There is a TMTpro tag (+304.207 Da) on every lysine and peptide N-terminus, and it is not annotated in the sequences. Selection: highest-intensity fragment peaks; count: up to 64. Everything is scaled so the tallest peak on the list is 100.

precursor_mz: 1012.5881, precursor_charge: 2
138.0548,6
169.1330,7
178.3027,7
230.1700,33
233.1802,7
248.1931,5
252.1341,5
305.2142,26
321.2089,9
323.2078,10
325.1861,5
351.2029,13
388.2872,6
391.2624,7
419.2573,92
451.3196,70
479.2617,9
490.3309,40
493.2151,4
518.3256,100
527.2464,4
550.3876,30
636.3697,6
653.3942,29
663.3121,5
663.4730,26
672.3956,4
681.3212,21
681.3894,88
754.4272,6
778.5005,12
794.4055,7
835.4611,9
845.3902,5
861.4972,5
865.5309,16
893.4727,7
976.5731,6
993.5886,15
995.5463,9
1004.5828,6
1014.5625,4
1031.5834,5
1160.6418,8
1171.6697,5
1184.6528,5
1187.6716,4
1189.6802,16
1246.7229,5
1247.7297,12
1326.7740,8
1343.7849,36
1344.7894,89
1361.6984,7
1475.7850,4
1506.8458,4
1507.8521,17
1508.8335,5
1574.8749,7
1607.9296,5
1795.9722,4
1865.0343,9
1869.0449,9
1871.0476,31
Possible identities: {"NVYPGPVQSDIVK": "99%"}
PTMs: only the fixed ones
Formula: C80[13C]14H152N18[15N]4O26
Share of listed intensity explained: 62%
Source protein: Dehydrogenase/reductase SDR family member 7 (Dhrs7, Q9CXR1)
Residues: 231-243
Protein's organism: Mus musculus
Neutral mass: 2023.162 Da
Specificity: one end was not made by the enzyme
Interpreted peaks: 451.3196 y1, 550.3876 y2, 663.4730 y3, 778.5005 y4, 865.5309 y5, 993.5886 y6, 1246.7229 y9, 1343.7849 y10, 672.3956 y10++, 1506.8458 y11, 419.2573 b1, 518.3256 b2, 681.3894 b3, 835.4611 b5, 1031.5834 b7, 1361.6984 b10, 1014.5625 b7-NH3, 391.2624 a1, 490.3309 a2, 653.3942 a3, 252.1341 internal-PGP, 325.1861 internal-PVQ, 351.2029 internal-PGPV, 479.2617 internal-PGPVQ, 527.2464 internal-PVQSD, 305.2142 tag ion

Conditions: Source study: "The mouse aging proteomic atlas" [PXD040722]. Sample from Mus musculus. Experimental condition: strain: C57BL/6J; genotype: wild type; mixed in run: ages 6, 15, 24 and 30 months. Digested with trypsin. Acquisition was done on Orbitrap Fusion Lumos.